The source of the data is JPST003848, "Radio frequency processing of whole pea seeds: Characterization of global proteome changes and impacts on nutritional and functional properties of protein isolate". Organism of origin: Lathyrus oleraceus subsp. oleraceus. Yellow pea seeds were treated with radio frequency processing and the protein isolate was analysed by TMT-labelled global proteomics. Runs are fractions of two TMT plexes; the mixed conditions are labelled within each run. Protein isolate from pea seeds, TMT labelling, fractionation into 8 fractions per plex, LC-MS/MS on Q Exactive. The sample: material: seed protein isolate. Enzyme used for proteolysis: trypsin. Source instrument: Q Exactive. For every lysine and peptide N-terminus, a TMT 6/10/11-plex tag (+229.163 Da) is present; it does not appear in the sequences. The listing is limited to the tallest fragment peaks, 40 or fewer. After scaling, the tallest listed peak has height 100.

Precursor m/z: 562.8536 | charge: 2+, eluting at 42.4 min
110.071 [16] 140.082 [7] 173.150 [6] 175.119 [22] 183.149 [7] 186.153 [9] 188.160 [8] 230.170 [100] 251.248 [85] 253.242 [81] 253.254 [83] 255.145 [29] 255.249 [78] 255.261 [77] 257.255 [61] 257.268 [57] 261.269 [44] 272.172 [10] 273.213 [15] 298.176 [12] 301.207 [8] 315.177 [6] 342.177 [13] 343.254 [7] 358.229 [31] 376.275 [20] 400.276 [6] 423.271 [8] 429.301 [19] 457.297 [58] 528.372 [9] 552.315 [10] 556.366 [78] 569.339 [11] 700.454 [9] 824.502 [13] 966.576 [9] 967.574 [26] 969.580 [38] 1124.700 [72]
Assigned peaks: {"y1 +R": 175.119, "y2 +P": 272.172, "y5 +PIS": 569.339, "y8 +GVV": 824.502, "b1 +A": 301.207, "b2 +G": 358.229, "b3 +V": 457.297, "b4 +V": 556.366, "y2-NH3": 255.145, "y3-NH3": 342.177, "y5-NH3": 552.315, "a1": 273.213, "a3": 429.301, "a4": 528.372, "parent": 1124.700, "int(PIS)": 298.176, "tag ion": 230.170}
Hits:
1) AGVVPISPR [firm]
Modified residues: only the fixed ones; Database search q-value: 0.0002; From protein: Amidase domain-containing protein (KIW84_071938, A0A9D4VKD1); Residues: 246-254; Organism: Pisum sativum; Neutral mass: 1123.693 Da